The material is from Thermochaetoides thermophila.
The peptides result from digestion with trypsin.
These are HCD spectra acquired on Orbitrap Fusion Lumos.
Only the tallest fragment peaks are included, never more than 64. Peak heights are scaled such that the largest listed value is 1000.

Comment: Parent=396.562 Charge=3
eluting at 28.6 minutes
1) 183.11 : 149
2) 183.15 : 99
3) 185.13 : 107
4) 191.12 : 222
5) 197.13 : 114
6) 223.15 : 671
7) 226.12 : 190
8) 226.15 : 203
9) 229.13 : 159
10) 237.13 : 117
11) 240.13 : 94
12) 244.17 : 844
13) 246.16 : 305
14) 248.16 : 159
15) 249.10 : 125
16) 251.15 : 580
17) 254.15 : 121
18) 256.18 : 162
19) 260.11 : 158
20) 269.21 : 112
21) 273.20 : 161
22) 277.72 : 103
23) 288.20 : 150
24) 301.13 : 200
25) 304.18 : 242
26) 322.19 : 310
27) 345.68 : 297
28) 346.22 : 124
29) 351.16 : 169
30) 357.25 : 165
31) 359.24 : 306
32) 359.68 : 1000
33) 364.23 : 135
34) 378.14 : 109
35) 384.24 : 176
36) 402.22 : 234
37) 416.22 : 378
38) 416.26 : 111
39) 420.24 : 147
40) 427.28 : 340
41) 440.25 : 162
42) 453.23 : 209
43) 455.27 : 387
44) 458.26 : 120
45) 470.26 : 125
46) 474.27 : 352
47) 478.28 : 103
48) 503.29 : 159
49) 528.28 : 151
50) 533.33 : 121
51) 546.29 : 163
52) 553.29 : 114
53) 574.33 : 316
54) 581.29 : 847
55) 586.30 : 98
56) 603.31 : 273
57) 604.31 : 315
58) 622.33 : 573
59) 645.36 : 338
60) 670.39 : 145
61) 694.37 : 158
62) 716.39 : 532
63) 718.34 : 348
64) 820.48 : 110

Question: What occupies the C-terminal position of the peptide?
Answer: Lysine, written K.

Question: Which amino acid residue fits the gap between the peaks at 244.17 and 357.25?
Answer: Gap: 113.08 | Match: leucine or isoleucine (L/I) | Residue mass: 113.08

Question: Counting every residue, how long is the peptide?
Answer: Residues: 10.

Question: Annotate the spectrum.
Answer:
244.17  y2
357.25  y3
251.15  b2
322.19  b3
453.23  b4
581.29  b5
718.34  b6
359.68  b6^2+
416.22  b7^2+
226.15  y2-H2O
304.18  b3-H2O
351.16  b6-NH3^2+
223.15  a2
553.29  a5
364.23  internal HLI

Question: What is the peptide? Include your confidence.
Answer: HIAMQHLIPK 0.99

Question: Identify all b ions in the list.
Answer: b2, b3, b4, b5, b6 and b7.

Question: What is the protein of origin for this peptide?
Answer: Lon protease homolog 2, peroxisomal (CTHT_0033370, G0S5R7, Chaetomium thermophilum), residues 654 to 663.

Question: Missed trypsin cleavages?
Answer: No missed cleavages.